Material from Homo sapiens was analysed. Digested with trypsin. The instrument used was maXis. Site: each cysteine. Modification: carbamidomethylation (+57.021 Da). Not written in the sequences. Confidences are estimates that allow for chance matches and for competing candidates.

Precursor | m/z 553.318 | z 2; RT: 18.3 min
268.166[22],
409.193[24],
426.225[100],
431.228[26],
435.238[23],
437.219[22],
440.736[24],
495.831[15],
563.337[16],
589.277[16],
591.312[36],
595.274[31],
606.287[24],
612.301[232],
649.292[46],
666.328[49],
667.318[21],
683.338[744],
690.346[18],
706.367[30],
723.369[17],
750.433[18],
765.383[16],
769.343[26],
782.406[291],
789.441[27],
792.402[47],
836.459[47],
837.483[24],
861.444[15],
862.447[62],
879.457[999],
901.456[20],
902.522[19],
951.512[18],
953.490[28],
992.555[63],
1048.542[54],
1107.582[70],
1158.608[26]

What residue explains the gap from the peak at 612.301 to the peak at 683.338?
Peak-to-peak difference 71.037; matches alanine (A), residue mass 71.037.

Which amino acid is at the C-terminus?
R (arginine).

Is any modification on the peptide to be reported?
No modifications to list.

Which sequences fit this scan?
ILPVAWHNR - 0.99

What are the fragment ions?
- internal-PVA, 268.166
- y3-NH3, 409.193
- y3, 426.225
- y4-NH3, 595.274
- y4, 612.301
- y5, 683.338
- y6-NH3, 765.383
- y6, 782.406
- y7, 879.457
- y8, 992.555

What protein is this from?
Lactadherin (MFGE8, Q08431), residues 369 to 377.